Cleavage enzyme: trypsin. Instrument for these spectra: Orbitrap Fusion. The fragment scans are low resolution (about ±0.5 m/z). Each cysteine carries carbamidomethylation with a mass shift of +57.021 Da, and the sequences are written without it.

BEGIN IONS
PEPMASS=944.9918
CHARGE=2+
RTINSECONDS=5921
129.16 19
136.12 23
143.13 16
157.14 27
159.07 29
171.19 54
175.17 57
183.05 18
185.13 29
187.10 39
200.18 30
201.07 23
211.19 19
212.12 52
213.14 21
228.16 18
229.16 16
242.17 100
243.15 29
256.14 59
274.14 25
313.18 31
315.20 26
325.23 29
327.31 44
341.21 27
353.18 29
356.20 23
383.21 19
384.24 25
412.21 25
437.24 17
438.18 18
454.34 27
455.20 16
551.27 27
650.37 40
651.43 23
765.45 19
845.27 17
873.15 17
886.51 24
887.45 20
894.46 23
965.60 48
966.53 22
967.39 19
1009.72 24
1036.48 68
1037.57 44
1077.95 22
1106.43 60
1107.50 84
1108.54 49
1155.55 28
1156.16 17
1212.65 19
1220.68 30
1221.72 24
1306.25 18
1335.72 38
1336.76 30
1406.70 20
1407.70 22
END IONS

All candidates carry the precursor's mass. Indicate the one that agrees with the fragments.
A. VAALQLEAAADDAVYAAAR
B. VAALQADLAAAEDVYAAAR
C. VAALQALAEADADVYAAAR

It is B, VAALQADLAAAEDVYAAAR. Matches (b and y ions) = 6 for A, 13 for B and 8 for C.

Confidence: secure, 99%
What each peak is: 136.12 imm. Y, 143.13 a2, 157.14 y1-18, 171.19 b2, 175.17 y1, 228.16 y2-18, 242.17 b3, 327.31 a4, 551.27 y5, 650.37 y6, 765.45 y7 or b8-17, 894.46 y8, 965.60 y9, 966.53 y9 M+1, 1036.48 y10, 1037.57 y10 M+1, 1107.50 y11, 1108.54 y11 M+1, 1220.68 y12, 1221.72 y12 M+1, 1335.72 y13, 1336.76 y13 M+1, 1406.70 y14